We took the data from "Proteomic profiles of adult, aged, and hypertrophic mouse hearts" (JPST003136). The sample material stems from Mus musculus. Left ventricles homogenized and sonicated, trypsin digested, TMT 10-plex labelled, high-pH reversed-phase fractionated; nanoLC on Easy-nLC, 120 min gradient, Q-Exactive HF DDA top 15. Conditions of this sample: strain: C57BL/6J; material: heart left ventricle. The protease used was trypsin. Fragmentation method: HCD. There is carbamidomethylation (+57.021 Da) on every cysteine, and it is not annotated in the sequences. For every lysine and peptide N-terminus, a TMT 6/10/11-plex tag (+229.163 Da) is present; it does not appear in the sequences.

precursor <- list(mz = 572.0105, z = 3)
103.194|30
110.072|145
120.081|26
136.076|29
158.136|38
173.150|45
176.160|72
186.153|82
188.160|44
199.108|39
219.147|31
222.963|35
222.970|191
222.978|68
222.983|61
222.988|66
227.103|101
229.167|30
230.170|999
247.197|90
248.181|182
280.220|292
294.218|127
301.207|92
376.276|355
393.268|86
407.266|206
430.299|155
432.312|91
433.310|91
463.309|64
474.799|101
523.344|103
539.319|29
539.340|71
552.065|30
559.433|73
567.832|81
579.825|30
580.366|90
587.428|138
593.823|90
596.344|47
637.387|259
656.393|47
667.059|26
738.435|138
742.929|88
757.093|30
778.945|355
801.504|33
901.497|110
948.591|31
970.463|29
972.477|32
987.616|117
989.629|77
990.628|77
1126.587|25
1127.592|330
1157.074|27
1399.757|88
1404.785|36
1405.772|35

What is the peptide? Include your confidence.
KPEYTGGFK, 0.99

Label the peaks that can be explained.
- 230.170: whole tag
- 376.276: y1
- 1127.592: y8
- 637.387: y4
- 407.266: b3^2
- 587.428: b1
- 738.435: y5
- 294.218: b1^2
- 901.497: y6
- 523.344: y2
- 580.366: y3
- 567.832: b6^2
- 559.433: a1
- 596.344: b7^2
- 136.076: imm(Y)
- 539.319: b5^2
- 120.081: imm(F)